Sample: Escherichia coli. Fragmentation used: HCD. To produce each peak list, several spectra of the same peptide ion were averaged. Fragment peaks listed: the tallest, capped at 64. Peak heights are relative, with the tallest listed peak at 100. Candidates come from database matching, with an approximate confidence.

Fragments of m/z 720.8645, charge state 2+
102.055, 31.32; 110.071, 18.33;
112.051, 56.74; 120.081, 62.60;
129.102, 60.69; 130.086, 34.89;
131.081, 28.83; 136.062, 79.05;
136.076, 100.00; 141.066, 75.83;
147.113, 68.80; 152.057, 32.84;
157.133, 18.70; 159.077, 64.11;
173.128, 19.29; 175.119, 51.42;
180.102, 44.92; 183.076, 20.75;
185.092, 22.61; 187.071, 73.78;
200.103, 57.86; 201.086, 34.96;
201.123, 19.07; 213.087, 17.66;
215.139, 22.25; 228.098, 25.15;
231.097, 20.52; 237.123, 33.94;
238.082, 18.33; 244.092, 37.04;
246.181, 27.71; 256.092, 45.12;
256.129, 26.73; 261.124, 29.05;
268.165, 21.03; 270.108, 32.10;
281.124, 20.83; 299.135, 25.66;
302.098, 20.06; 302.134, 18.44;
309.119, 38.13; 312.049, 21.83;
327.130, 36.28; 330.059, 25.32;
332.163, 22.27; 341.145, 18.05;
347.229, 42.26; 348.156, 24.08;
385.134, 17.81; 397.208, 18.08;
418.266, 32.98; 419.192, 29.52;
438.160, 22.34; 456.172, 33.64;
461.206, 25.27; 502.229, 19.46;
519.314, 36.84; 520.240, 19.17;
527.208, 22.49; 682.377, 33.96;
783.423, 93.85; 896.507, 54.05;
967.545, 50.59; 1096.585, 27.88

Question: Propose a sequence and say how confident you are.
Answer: ADGTEAITYTATVK
Posterior probability: 0.99
Lower-ranked matches: none

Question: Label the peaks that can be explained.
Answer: [(147.113, "y1"), (246.181, "y2"), (347.229, "y3"), (418.266, "y4"), (519.314, "y5"), (682.377, "y6"), (783.423, "y7"), (896.507, "y8"), (967.545, "y9"), (1096.585, "y10"), (187.071, "b2"), (244.092, "b3"), (129.102, "y1-H2O"), (130.086, "y1-NH3"), (327.130, "b4-H2O"), (456.172, "b5-H2O"), (527.208, "b6-H2O"), (159.077, "a2"), (302.134, "internal-TEA"), (102.055, "imm E"), (136.076, "imm Y")]

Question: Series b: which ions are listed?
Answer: b2 and b3.